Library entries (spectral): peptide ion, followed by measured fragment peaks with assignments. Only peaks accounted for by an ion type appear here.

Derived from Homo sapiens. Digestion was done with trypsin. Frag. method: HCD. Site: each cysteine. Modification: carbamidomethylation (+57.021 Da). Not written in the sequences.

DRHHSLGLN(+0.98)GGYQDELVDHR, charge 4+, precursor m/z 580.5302
• (102.06,20) (immonium E)
• (110.07,45) (immonium H)
• (136.08,87) (immonium Y)
• (175.12,49) (y1)
• (312.18,100) (y2)
• (317.15,29) (b5^2)
• (402.20,17) (b7^2)
• (427.20,16) (y3)
• (516.25,15) (b9^2)
• (526.27,83) (y4)
• (544.76,14) (b10^2)
• (546.25,17) (b4)
• (573.28,70) (b11^2)
• (639.36,45) (y5)
• (644.80,16) (y11^2)
• (654.81,50) (b12^2)
• (718.84,19) (b13^2)
• (768.40,19) (y6)
• (840.87,19) (b15^2)
• (883.43,38) (y7)
Reliability: firm, 99%

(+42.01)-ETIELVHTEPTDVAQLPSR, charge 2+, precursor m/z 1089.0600
• (110.07,9) (immonium H)
• (239.11,7) (int. HT)
• (243.14,5) (int. IE)
• (273.11,22) (b2)
• (344.19,8) (int. TIE)
• (368.18,30) (b3-18)
• (386.19,34) (b3)
• (472.29,9) (y4)
• (497.23,11) (b4-18)
• (515.24,100) (b4)
• (628.32,37) (b5)
• (671.39,7) (y6)
• (716.87,10) (y13-18^2)
• (770.46,31) (y7)
• (1083.59,62) (y10)
• (1212.64,12) (y11)
• (1313.68,44) (y12)
• (1450.75,39) (y13)
Reliability: firm, 99%

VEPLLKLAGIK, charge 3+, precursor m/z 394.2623
• (129.10,41) (y1-18)
• (130.09,23) (y1-17)
• (147.11,26) (y1)
• (183.15,61) (int. PL-28)
• (201.12,100) (a2)
• (211.14,39) (int. PL)
• (229.12,26) (b2)
• (242.19,5) (y2-18)
• (260.20,3) (y2)
• (317.22,14) (y3)
• (324.23,6) (int. PLL)
• (355.24,3) (int. LAGI)
• (388.26,21) (y4)
• (476.84,4) (y9^2)
• (501.34,23) (y5)
• (629.44,26) (y6)
• (742.52,38) (y7)
• (855.61,5) (y8)
Reliability: firm, 99%